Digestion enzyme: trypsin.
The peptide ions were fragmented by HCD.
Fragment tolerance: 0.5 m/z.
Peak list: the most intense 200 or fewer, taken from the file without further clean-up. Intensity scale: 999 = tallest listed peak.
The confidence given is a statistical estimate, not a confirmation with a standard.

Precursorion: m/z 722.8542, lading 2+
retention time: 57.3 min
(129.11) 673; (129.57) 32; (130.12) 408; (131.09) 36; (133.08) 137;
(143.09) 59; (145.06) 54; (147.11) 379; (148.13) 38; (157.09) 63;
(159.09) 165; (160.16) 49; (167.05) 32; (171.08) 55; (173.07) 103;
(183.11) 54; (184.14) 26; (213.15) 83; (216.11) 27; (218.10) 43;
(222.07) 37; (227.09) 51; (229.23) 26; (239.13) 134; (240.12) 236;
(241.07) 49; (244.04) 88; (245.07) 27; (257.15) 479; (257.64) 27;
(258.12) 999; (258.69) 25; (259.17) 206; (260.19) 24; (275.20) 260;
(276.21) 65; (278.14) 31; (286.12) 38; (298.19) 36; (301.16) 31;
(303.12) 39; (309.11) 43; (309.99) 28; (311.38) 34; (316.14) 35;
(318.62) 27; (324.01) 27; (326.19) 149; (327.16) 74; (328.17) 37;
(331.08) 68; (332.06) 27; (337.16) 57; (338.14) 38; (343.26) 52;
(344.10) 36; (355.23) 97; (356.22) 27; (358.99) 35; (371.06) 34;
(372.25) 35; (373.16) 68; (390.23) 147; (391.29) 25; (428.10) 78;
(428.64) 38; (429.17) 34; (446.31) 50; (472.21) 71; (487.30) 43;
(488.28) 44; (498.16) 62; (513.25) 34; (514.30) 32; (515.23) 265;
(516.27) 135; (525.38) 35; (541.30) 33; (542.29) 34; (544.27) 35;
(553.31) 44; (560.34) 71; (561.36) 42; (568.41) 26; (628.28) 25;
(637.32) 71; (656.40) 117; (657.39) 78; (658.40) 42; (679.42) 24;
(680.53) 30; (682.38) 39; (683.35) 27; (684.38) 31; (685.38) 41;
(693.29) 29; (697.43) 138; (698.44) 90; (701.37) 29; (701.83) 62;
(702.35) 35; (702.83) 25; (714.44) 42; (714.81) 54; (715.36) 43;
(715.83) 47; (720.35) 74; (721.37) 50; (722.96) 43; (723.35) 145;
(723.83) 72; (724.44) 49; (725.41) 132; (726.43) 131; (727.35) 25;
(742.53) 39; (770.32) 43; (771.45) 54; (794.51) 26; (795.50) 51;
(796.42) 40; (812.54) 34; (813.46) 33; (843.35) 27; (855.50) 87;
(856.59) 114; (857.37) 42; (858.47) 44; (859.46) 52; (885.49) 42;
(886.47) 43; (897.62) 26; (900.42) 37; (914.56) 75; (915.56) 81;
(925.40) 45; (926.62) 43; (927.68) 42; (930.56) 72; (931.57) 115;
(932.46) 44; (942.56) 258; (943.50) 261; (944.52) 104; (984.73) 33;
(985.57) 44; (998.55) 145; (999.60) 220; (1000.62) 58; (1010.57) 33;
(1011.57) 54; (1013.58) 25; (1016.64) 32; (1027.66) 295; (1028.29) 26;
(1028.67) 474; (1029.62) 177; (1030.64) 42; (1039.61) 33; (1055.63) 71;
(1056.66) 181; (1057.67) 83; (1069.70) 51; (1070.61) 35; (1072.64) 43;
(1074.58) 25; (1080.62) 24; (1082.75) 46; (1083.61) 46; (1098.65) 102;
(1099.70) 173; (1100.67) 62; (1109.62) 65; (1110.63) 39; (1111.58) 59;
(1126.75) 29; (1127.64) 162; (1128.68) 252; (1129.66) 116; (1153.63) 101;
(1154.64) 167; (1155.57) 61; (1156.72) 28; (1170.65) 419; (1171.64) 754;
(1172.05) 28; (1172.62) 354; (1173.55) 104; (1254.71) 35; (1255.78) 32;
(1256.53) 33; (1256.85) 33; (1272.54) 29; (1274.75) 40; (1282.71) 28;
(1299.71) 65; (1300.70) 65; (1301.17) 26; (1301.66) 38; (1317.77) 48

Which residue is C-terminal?
It is lysine (K).

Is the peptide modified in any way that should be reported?
Yes, list carbamylation on the N-terminus and carbamidomethylation on C6.

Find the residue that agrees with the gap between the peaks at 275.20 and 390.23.
The residue matching the gap of 115.03 is aspartate (D), residue mass 115.03.

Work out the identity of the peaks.
  147.11 y1 +K
  275.20 y2 +Q
  390.23 y3 +D
  560.34 y5 +GI
  720.35 y6 +C[Carbamidomethyl]
  930.56 y8 +PI
  173.07 b1 +[Carbamyl]-E
  515.23 b3 +WR
  725.41 b5 +PI
  885.49 b6 +C[Carbamidomethyl]
  942.56 b7 +G
  1170.65 b9 +ID
  129.11 y1-H2O
  257.15 y2-H2O
  258.12 y2-NH3
  372.25 y3-H2O
  373.16 y3-NH3
  542.29 y5-H2O
  702.35 y6-H2O
  925.40 b7-NH3
  1153.63 b9-NH3
  145.06 a1
  487.30 a3
  697.43 a5
  159.09 Imm-W
  391.29 y3+i

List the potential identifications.
* [Carbamyl]-EWRPIC[Carbamidomethyl]GIDQK, good

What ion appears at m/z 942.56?
At m/z 942.56 the ion is b7, which denotes the first 7 residues (EWRPICG), charge 1+.